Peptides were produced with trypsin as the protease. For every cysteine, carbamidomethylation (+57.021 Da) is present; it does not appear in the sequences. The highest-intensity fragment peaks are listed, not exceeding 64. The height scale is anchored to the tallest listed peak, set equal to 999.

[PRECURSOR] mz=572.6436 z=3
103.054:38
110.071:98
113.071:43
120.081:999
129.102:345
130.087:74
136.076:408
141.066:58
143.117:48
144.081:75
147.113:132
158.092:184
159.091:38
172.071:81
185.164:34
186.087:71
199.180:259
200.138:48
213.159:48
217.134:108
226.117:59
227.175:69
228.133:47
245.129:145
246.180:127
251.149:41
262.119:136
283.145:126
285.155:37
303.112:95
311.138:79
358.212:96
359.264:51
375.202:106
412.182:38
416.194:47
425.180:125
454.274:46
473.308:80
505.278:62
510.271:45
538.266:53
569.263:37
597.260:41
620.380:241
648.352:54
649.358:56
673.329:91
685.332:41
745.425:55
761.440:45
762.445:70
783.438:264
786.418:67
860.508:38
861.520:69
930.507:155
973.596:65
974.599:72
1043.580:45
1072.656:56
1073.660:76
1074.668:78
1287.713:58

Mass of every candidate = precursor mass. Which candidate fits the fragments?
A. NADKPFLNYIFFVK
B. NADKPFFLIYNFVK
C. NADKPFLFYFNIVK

Pick C, NADKPFLFYFNIVK. Matching the b and y ions to the spectrum gives 8 for A, 7 for B and 11 for C.

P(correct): 99%
Peaks accounted for: F immonium 120.08 | y(1)-H2O 129.10 | y(1)-NH3 130.09 | Y immonium 136.08 | y(1) 147.11 | a(2) 158.09 | int IV-CO 185.16 | b(2) 186.09 | int NI-CO 200.14 | int IV 213.16 | int PF-CO 217.13 | int NI 228.13 | int PF 245.13 | y(2) 246.18 | int FN 262.12 | int FY-CO 283.15 | int FY 311.14 | int PFL 358.21 | y(3) 359.26 | int FNI 375.20 | b(4)-NH3 412.18 | int YFN 425.18 | y(4) 473.31 | int PFLF 505.28 | int YFNI 538.27 | y(5) 620.38 | b(6) 673.33 | y(6) 783.44 | b(7) 786.42 | y(7) 930.51 | y(10) 1287.71